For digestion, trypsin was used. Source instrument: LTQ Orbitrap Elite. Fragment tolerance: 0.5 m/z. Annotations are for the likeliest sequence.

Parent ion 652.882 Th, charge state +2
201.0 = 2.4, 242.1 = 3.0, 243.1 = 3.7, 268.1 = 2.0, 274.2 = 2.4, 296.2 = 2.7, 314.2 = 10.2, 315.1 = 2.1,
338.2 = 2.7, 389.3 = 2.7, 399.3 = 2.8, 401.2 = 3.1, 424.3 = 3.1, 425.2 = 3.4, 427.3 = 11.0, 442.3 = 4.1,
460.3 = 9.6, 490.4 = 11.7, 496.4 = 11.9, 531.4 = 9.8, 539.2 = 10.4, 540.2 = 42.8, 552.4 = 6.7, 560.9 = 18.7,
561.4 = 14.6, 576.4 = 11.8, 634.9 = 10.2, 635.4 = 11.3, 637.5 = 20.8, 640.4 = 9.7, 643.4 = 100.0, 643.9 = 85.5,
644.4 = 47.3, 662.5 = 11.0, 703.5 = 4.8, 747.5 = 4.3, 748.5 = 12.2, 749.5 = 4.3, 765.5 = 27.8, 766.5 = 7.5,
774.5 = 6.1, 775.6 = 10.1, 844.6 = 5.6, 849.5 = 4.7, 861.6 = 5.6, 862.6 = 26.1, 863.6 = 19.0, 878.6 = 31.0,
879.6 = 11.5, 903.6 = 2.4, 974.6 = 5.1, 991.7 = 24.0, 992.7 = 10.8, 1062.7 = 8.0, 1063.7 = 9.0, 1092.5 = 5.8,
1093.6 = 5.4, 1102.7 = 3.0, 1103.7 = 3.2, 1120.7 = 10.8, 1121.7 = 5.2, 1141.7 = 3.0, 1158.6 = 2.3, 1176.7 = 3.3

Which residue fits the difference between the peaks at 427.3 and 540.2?
The step is 112.9; leucine or isoleucine (L/I) has residue mass 113.1 and matches it.

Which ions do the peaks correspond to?
y(3) 389.3 | y(4) 490.4 | y(5) 637.5 | y(6) 765.5 | y(7) 878.6 | y(8) 991.7 | y(8)(2+) 496.4 | y(9) 1120.7 | y(9)(2+) 560.9 | b(3) 314.2 | b(4) 427.3 | b(5) 540.2 | b(10) 1158.6 | y(6)-H2O 747.5 | y(6)-NH3 748.5 | y(7)-NH3 861.6 | y(8)-NH3 974.6 | y(9)-H2O 1102.7 | y(9)-NH3 1103.7 | b(3)-H2O 296.2 | b(10)-NH3 1141.7 | a(4) 399.3 | parent-H2O(2+) 643.4 | y(6)-NH3+i 749.5 | y(6)+i 766.5 | y(7)+i 879.6 | y(8)+i 992.7 | y(9)+i 1121.7

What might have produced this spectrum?
ALEILQFTNKK
Assignment confidence: confident

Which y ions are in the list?
y3, y4, y5, y6, y7, y8 and y9.

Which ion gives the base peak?
Ion: parent-H2O(2+). m/z: 643.4. Corresponds to the whole peptide after loss of water.

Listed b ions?
b3, b4, b5 and b10.

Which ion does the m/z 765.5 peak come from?
The identity of the m/z 765.5 peak is y(6): the last 6 residues (QFTNKK), charge 1+.